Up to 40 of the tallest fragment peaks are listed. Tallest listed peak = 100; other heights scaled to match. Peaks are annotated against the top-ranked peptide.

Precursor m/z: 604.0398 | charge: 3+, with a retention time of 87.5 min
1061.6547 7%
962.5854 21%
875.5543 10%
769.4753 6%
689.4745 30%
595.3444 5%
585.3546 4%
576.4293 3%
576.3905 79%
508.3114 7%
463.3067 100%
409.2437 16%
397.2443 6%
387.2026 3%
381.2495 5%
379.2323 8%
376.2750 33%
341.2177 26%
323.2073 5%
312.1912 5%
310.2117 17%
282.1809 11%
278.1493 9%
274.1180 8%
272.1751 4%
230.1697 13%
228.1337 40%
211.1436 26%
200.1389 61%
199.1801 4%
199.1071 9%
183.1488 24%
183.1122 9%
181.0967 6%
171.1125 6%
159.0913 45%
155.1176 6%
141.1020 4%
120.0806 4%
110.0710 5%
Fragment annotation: 376.2750 -> y1, 463.3067 -> y2, 576.3905 -> y3, 689.4745 -> y4, 875.5543 -> y5, 962.5854 -> y6, 1061.6547 -> y7, 228.1337 -> b2, 341.2177 -> b3, 323.2073 -> b3-H2O, 200.1389 -> a2, 171.1125 -> PT-CO internal, 181.0967 -> PT-H2O internal, 183.1488 -> LP-CO internal, 199.1071 -> PT internal, 211.1436 -> LP internal, 274.1180 -> SW internal, 310.2117 -> PIV internal, 312.1912 -> LPT internal, 387.2026 -> SWL internal, 397.2443 -> PIVS internal, 409.2437 -> LPTP internal, 508.3114 -> PTPIV internal, 595.3444 -> PTPIVS internal, 159.0913 -> imm(W), 230.1697 -> whole tag
Peptide: NLLPTPIVSWLISK[+229.1629] - 0.99
Modified residues: a TMT 6/10/11-plex tag on K14; Chemical formula: C84[13C]4H145N18[15N]O21; Theoretical neutral mass: 1809.0967 Da; Precursor mass error: +0.5 ppm; Share of listed intensity explained: 88%; Bonds covered: 9 of 13; Organism: Mus musculus; Precursor neutral mass: 1809.098 Da

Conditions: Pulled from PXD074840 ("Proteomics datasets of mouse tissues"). Sample organism: Mus musculus. The sample: strain: C57BL/6N; sex: male and female mixed in TMT set. The proteins underwent trypsin digestion. Fragmentation: HCD; instrument: Orbitrap Exploris 240.